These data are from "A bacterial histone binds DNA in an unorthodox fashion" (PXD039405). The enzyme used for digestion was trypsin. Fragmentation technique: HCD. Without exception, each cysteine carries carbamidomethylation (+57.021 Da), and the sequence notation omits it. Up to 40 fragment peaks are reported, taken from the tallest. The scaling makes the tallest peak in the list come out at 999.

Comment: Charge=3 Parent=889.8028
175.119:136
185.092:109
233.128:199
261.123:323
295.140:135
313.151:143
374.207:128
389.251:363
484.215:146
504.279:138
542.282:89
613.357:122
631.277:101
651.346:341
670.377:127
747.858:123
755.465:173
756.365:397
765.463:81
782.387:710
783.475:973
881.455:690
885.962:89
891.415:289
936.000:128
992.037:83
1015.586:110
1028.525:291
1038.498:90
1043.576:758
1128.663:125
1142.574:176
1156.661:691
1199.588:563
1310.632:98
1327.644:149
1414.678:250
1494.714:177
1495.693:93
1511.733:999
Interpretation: KLEELGLPYIPSQGNFVMFDTLR
Estimated probability: 99%
Chemical formula: C123H191N29O35S; Monoisotopic mass: 2666.3778 Da; Intensity explained: 79%; Protein match: Histidinol-phosphate aminotransferase (hisC, P60998); Location: 295-317; Protein's organism: Bdellovibrio bacteriovorus; Measured neutral mass: 2666.387 Da; Stretches of unproven order: K1-L5, L7-Y9, T21-L22
Annotation:
175.119:136 <y1>
185.092:109 <int PS>
233.128:199 <int PY-CO>
261.123:323 <int PY>
295.140:135 <int PSQ-H2O>
313.151:143 <int PSQ>
374.207:128 <int LPY>
389.251:363 <y3>
484.215:146 <int PSQGN>
504.279:138 <y4>
542.282:89 <?>
613.357:122 <b5>
631.277:101 <?>
651.346:341 <y5>
670.377:127 <b6>
747.858:123 <y13-NH3++>
755.465:173 <?>
756.365:397 <y13++>
765.463:81 <?>
782.387:710 <y6>
783.475:973 <?>
881.455:690 <y7>
885.962:89 <?>
891.415:289 <?>
936.000:128 <?>
992.037:83 <?>
1015.586:110 <a9>
1028.525:291 <y8>
1038.498:90 <?>
1043.576:758 <b9>
1128.663:125 <a10>
1142.574:176 <y9>
1156.661:691 <b10>
1199.588:563 <y10>
1310.632:98 <?>
1327.644:149 <y11>
1414.678:250 <y12>
1494.714:177 <y13-NH3>
1495.693:93 <?>
1511.733:999 <y13>